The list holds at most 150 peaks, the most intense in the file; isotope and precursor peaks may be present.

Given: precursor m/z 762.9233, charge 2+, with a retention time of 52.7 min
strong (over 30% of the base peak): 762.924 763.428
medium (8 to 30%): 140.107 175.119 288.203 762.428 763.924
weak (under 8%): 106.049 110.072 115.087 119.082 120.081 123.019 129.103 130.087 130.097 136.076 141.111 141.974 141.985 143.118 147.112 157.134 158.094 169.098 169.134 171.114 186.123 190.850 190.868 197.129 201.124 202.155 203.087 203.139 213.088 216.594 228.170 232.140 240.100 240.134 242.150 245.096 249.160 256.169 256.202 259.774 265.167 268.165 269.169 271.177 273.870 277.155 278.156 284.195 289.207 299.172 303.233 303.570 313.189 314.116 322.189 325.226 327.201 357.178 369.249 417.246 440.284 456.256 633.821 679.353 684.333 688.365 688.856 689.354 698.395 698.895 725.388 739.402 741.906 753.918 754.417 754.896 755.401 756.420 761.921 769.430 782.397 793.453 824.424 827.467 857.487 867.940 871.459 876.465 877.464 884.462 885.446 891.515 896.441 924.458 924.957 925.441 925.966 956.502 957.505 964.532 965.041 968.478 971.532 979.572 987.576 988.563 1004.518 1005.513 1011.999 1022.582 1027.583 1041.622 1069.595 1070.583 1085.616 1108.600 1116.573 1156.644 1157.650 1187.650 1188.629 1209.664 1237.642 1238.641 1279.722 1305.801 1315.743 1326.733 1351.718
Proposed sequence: EVARLEAPLEELR (almost certain)
PTMs: none; Elemental formula: C66H113N19O22; Calculated mass: 1523.8308 Da; Intensity explained: 54%; Bond coverage: 8 of 12; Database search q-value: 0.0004; Taxon: Homo sapiens; Neutral mass: 1523.832 Da; Order taken from the database: E1-R4, P8-L9
Explained peaks: 158.094 is y_1-NH3, 175.119 is y_1, 201.124 is a_2, 271.177 is y_2-NH3, 288.203 is y_2, 289.207 is y_2 isotope, 417.246 is y_3, 456.256 is b_4, 698.395 is b_6, 739.402 is y_6-NH3, 753.918 is precursor-H2O++, 754.417 is precursor-H2O++ isotope, 756.420 is y_6, 762.924 is precursor++, 763.428 is precursor++ isotope, 763.924 is precursor++ 2nd isotope, 769.430 is b_7, 827.467 is y_7, 956.502 is y_8, 957.505 is y_8 isotope, 979.572 is b_9, 1069.595 is y_9, 1108.600 is b_10, 1237.642 is b_11, 1238.641 is b_11 isotope, 1279.722 is y_11-NH3

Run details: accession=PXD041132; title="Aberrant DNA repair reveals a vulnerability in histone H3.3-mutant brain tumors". Source species: Homo sapiens. Sample details: strain: U2OS; material: cells (histone gel bands from total extract). Digestion protease: trypsin. Instrument: Q Exactive HF (fragmentation by HCD).